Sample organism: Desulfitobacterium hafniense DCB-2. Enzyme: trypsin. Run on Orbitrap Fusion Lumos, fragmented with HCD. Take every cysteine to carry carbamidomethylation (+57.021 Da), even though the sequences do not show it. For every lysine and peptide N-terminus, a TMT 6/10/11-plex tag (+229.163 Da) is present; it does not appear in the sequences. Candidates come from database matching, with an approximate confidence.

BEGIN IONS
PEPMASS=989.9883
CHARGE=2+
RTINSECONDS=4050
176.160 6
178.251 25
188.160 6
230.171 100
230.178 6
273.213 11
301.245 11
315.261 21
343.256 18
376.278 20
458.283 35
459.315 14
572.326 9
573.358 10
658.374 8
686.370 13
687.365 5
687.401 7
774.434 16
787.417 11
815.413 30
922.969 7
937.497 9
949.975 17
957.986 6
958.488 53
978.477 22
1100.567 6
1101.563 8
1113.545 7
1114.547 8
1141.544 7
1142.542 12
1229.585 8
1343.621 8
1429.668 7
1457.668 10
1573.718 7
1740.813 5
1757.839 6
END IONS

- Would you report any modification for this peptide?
  Yes, it carries oxidation on M11.

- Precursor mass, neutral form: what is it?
  First m/z − 1.00728, then × 2: 1977.962 Da.

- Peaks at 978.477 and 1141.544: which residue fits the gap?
  Here the gap is 163.067, a match for tyrosine (Y) with its residue mass of 163.063.

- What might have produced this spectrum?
  IDNNEYYSNNM[Oxidation]K (prob. 0.99)

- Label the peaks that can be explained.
  230.171 (cleaved tag) | 315.261 (a_1) | 343.256 (b_1) | 376.278 (y_1) | 458.283 (b_2) | 459.315 (y_2-64) | 572.326 (b_3) | 573.358 (y_3-64) | 658.374 (a_4) | 686.370 (b_4) | 687.401 (y_4-64) | 774.434 (y_5-64) | 787.417 (a_5) | 815.413 (b_5) | 937.497 (y_6-64) | 957.986 (p-64^2+) | 978.477 (b_6) | 1100.567 (y_7-64) | 1101.563 (y_7-64 13C) | 1113.545 (a_7) | 1114.547 (a_7 13C) | 1141.544 (b_7)